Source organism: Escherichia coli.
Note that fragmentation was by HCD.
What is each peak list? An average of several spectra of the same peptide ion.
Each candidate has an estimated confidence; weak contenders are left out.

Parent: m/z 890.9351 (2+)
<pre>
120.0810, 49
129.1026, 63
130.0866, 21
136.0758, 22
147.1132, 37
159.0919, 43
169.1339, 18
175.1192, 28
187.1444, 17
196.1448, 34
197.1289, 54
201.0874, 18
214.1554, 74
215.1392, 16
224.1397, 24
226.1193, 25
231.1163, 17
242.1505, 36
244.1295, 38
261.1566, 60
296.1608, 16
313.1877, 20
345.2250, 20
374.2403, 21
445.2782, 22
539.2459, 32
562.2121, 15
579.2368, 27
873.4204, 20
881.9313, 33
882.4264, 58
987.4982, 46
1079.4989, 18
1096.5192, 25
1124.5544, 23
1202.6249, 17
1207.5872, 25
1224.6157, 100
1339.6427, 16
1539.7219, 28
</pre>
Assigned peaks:
  147.11 y1
  261.16 y2
  374.24 y3
  445.28 y4
  1202.62 y10
  1339.64 y11
  1539.72 y13
  242.15 b2
  313.19 b3
  579.24 b5
  129.10 y1-H2O
  130.09 y1-NH3
  244.13 y2-NH3
  224.14 b2-H2O
  296.16 b3-NH3
  562.21 b5-NH3
  214.16 a2
  881.93 precursor-H2O++
  882.43 precursor-NH3++
  201.09 int AE
  120.08 immonium F
  159.09 immonium W
Best match: QLAEDPFNNWVALNK plus a sodium ion in place of a proton (+21.982 Da), site not determined 99%
Protein: Small ribosomal subunit protein bS1 (rpsA, P0AG67) | Residues: 435-449 | Species: Escherichia coli